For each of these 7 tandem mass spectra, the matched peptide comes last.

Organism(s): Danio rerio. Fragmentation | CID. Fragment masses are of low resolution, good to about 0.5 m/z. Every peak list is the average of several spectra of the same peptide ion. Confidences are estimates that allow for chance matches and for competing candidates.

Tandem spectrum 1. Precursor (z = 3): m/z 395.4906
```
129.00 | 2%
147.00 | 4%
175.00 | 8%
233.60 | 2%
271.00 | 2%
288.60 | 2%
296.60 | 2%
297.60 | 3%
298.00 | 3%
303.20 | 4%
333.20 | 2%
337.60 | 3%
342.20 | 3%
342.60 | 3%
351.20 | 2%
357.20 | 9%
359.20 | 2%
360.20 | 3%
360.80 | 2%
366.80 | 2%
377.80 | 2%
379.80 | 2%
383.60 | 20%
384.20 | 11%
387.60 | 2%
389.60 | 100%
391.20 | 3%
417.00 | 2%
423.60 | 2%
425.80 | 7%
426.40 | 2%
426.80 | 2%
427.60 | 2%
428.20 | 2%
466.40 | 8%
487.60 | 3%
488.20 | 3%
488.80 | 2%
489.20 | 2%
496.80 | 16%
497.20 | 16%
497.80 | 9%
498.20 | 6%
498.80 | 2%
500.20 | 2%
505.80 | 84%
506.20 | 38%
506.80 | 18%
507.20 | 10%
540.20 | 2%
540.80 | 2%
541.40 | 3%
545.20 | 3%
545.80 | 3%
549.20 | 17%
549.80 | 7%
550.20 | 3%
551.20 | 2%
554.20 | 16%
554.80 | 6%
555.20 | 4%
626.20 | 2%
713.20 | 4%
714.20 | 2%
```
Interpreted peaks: y2 +QR (303.20), y3 +Y (466.40), y4 +C[Carbamidomethyl] (626.20), y5 +S (713.20), y5²⁺ (357.20), y6²⁺ +H (425.80), y8²⁺ +SC[Carbamidomethyl] (549.20), a2 (147.00), b8-H2O²⁺ or y7-H2O²⁺ (496.80), y7²⁺ or b8²⁺ (505.80), prec-H2O³⁺ (389.60), y5 13C (714.20)
Likeliest peptide: SSC[Carbamidomethyl]HSC[Carbamidomethyl]YQR
Confidence in the match: very high
Theoretical neutral mass: 1183.4499 Da | Cleavages seen: 6 of 8

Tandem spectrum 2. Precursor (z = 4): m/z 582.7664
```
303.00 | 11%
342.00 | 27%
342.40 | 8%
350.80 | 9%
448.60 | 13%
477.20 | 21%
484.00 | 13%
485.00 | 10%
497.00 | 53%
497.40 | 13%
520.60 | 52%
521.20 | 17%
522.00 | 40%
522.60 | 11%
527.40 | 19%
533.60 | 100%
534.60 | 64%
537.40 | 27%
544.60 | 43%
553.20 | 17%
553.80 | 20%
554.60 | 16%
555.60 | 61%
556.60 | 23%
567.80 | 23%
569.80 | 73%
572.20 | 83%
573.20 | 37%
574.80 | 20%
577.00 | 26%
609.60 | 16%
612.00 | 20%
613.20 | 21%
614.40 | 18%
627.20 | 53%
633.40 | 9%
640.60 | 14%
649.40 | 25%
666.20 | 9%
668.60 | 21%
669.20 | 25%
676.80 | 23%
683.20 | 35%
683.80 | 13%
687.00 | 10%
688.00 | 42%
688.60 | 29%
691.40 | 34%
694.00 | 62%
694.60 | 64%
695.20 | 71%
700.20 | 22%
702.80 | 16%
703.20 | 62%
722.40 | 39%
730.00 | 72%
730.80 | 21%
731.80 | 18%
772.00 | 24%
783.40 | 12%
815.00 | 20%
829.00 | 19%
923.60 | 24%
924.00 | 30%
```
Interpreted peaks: y4 (572.20), y5 +Q (700.20), y6 +E (829.00), y10²⁺ (703.20), y12³⁺ +GH (533.60), b4 (484.00), b6 +MD (730.00), b8 +GH (924.00), b9²⁺ +W (555.60), b10²⁺ +L (612.00), b11²⁺ +L (668.60), b13²⁺ +YE (815.00), y4 13C (573.20)
Likeliest peptide: SC[Carbamidomethyl]HVMDGHWLLYEQPHYR
Confidence in the match: very high
Theoretical neutral mass: 2327.0364 Da | Cleavages seen: 9 of 17

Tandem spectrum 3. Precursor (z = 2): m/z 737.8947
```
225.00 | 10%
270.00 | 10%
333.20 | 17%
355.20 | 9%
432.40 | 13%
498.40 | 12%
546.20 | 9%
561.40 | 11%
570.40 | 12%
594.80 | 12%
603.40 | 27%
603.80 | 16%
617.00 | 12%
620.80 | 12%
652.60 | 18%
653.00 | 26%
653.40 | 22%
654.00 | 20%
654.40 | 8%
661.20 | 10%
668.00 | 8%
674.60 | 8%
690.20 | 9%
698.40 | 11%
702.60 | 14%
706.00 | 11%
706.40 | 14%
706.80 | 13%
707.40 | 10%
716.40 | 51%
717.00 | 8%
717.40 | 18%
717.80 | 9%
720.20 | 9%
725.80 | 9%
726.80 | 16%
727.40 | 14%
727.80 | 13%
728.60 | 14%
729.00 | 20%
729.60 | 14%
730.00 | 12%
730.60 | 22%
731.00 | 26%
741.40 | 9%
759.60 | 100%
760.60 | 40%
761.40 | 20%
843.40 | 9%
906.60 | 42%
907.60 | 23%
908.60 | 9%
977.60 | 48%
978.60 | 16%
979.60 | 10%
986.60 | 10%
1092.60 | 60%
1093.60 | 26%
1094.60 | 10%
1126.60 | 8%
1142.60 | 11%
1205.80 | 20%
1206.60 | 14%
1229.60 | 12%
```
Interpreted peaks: y3 +SVK (333.20), y4 +V (432.40), y5 +E (561.40), y7 +PT (759.60), y8 +M[Oxidation] (906.60), y9 +A (977.60), y10 +D (1092.60), y11 +L (1205.80), y11²⁺ (603.40), y12²⁺ +V (653.00), b5 (498.40), b7 +AM[Oxidation] (716.40), b11 (1142.60), b12 +S (1229.60), b7-H2O (698.40), prec-H2O²⁺ (729.00), y7 13C (760.60), y8 13C (907.60), y9 13C (978.60), y10 13C (1093.60)
Likeliest peptide: VAVLDAM[Oxidation]PTEVSVK
Confidence in the match: very high
Theoretical neutral mass: 1473.7749 Da | Cleavages seen: 10 of 13

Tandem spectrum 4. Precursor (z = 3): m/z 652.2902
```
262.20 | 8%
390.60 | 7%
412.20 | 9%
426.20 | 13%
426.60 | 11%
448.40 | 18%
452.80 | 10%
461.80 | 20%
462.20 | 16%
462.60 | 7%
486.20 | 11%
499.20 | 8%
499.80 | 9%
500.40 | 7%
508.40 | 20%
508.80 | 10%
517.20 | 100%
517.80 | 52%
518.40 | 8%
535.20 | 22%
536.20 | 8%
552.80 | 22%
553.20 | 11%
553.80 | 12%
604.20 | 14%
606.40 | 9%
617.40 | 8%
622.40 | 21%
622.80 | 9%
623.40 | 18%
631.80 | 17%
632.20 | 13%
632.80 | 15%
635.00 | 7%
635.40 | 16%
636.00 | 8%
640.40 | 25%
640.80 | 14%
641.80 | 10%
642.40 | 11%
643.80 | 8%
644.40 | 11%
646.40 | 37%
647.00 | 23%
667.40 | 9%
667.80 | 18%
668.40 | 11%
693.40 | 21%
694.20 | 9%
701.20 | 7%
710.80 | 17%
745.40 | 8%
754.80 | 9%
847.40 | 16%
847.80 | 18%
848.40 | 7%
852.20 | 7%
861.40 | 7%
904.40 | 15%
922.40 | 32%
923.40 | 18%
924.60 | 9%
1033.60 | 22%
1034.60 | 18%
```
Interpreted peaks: y2 +SR (262.20), y4 +DA (448.40), y5 +S (535.20), y6 +S (622.40), y7 +A (693.40), y10 +PGW (1033.60), y10²⁺ (517.20), y11²⁺ +A (552.80), b9 (922.40), b9²⁺ (461.80), b12²⁺ +PGW (631.80), b13²⁺ +A (667.40), b14²⁺ +S (710.80), b17²⁺ +SDA (847.40), y17-H2O²⁺ (852.20), b6-NH3 (635.40), prec-H2O³⁺ (646.40), y5 13C (536.20), b9 13C (923.40), y10 13C (1034.60)
Likeliest peptide: SM[Oxidation]TTSQQAAPGWASSDASR
Confidence in the match: high
Theoretical neutral mass: 1953.8487 Da | Cleavages seen: 7 of 18

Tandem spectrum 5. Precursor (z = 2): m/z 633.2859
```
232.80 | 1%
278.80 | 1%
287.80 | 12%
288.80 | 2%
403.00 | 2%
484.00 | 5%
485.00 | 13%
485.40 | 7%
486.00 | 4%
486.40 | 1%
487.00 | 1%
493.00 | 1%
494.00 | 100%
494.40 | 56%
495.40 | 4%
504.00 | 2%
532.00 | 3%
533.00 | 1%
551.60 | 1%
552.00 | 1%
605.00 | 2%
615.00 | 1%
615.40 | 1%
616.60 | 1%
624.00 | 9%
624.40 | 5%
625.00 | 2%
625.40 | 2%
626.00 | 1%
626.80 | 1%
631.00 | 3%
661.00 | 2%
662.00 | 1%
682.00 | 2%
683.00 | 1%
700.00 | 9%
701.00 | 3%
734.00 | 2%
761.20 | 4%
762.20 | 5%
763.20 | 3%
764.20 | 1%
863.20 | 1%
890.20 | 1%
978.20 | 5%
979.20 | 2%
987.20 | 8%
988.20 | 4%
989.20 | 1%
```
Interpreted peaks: y2 +LR (287.80), y4 +ED (532.00), y5 +E (661.00), y6 +T (762.20), y8 +PQ (987.20), y8²⁺ (494.00), b6 (734.00), b8 +ED (978.20), y8-H2O²⁺ (485.00), prec-H2O²⁺ (624.00), y4 13C (533.00), y5 13C (662.00), y6 13C (763.20), b8 13C (979.20), y8 13C (988.20)
Likeliest peptide: YDPQTEEDLR
Confidence in the match: very high
Theoretical neutral mass: 1264.5572 Da | Cleavages seen: 5 of 9

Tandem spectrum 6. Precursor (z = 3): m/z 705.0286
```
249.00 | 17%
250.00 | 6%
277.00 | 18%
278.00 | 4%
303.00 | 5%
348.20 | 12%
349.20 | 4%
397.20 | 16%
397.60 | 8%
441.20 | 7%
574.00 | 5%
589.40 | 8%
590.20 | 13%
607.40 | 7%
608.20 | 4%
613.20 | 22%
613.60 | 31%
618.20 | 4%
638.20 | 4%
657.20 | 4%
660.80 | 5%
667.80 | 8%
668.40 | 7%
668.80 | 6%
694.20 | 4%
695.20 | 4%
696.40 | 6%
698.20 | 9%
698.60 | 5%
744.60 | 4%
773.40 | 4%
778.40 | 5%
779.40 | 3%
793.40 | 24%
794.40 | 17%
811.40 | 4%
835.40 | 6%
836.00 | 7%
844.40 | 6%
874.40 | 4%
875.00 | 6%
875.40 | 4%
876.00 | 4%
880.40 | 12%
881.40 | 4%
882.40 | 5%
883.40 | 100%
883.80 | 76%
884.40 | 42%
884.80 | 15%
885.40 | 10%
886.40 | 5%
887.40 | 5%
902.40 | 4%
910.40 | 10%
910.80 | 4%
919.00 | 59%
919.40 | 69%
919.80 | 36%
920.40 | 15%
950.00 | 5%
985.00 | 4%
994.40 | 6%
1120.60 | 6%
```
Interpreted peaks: y6 (696.40), y7 +P (793.40), y7²⁺ (397.20), y8 +S (880.40), y13²⁺ (667.80), y17²⁺ (883.40), y18²⁺ +A (919.40), y18³⁺ (613.20), b2 +YL (277.00), b3 +A (348.20), b11 (1120.60), b13²⁺ +IS (660.80), a2 (249.00), y18-NH3²⁺ or y18-H2O²⁺ (910.40), y8 13C (881.40)
Likeliest peptide: YLAPNGYGGVQISPPSEHVK
Confidence in the match: high
Theoretical neutral mass: 2112.0640 Da | Cleavages seen: 7 of 19

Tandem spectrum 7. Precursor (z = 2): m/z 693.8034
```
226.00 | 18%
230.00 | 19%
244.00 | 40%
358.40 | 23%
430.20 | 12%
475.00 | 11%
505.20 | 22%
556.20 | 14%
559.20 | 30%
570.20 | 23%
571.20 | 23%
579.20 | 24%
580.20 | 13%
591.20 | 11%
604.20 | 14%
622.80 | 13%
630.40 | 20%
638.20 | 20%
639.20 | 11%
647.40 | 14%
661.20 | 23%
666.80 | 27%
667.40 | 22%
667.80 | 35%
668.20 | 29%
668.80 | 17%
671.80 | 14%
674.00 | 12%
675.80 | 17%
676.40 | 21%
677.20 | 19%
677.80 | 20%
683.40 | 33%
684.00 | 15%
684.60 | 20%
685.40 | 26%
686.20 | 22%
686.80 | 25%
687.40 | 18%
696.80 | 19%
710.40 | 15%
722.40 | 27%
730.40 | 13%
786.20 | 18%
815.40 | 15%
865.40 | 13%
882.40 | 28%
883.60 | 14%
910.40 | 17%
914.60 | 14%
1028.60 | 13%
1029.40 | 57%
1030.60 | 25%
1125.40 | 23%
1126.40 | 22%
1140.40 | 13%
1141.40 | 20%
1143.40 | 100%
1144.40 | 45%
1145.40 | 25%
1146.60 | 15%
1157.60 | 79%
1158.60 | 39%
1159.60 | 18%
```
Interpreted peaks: y2 +PK (244.00), y4 +AD (430.20), y5 +E (559.20), y6 +Y (722.40), y7 +C[Carbamidomethyl] (882.40), y8 +F (1029.40), y9 +Q (1157.60), y9²⁺ (579.20), b2 +TQ (230.00), b4 +QF (505.20), b8 (1028.60), b9 +D (1143.40), b9-H2O (1125.40), y7 13C (883.60), y8 13C (1030.60), b9 13C (1144.40), y9 13C (1158.60)
Likeliest peptide: TQQFC[Carbamidomethyl]YEADPK
Confidence in the match: very high
Theoretical neutral mass: 1385.5922 Da | Cleavages seen: 8 of 10